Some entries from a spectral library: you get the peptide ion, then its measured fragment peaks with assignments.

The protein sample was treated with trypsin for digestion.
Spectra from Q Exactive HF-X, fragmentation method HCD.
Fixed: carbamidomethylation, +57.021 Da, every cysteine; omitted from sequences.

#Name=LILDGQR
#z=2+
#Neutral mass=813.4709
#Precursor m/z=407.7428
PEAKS
- 70.066 (6)
- 72.082 (7)
- 74.061 (2)
- 84.082 (10)
- 86.093 (2)
- 86.097 (100) (immonium L/I)
- 101.072 (2) (immonium Q)
- 102.056 (2)
- 110.072 (4)
- 120.081 (10)
- 123.117 (2)
- 129.066 (1)
- 129.103 (21)
- 130.087 (8)
- 136.076 (9)
- 143.095 (2)
- 143.118 (5)
- 147.113 (13)
- 158.092 (2) (y1-NH3+)
- 159.113 (2)
- 171.113 (13)
- 173.129 (3)
- 175.119 (7) (y1+)
- 181.097 (2)
- 185.165 (3)
- 187.144 (2)
- 199.181 (42) (a2+)
- 201.124 (2)
- 202.108 (2)
- 226.155 (2)
- 227.120 (2)
- 227.176 (10) (b2+)
- 228.171 (3)
- 230.114 (2)
- 233.166 (2)
- 242.151 (2)
- 244.166 (7)
- 249.160 (2)
- 255.113 (7)
- 258.146 (2)
- 283.109 (2)
- 284.684 (2)
- 285.186 (2)
- 285.687 (3)
- 311.172 (4)
- 317.881 (2)
- 322.212 (2)
- 329.182 (3)
- 334.177 (2)
- 341.719 (2)
- 350.720 (3)
- 360.200 (17) (y3+)
- 372.261 (3)
- 375.695 (11)
- 423.225 (5)
- 471.331 (2)
- 475.227 (9) (y4+)
- 570.291 (2)
- 571.286 (1) (y5-NH3+)
- 572.381 (3)
- 588.311 (22) (y5+)
- 643.409 (3)
- 700.438 (4)
- 701.406 (3)
END
Probability correct: 0.98